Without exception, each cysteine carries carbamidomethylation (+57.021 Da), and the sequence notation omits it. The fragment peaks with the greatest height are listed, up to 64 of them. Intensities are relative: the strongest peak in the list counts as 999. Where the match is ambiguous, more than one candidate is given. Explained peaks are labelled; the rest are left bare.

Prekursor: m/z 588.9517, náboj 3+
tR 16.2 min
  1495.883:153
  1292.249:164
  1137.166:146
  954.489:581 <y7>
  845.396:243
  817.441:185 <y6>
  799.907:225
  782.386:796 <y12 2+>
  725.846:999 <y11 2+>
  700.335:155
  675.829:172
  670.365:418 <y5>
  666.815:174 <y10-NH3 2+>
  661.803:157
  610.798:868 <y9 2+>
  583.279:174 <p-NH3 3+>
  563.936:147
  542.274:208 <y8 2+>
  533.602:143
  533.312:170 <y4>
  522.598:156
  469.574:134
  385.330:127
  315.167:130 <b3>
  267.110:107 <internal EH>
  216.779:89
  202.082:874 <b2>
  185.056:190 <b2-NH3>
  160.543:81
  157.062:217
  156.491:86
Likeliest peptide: SNLTEHEHFHTREK
P(correct): 99%
Modifications: none; Elemental formula: C75H113N25O25; Theoretical neutral mass: 1763.8339 Da; Error: -0.4 ppm; Protein: Zinc finger protein OZF (ZNF146, Q15072); Residues: 29-42; Taxon: Homo sapiens; Residues the ladder does not order: S1-N2, T4-E5, T11-K14

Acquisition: The sample originates from Homo sapiens. Experimental condition: strain: U2OS; treatment: hydroxyurea; time: 2 h; extract: His10-SUMO-2 conjugate purification (denaturing). Peptides were produced with trypsin as the protease. Tandem mass spectra were obtained by HCD.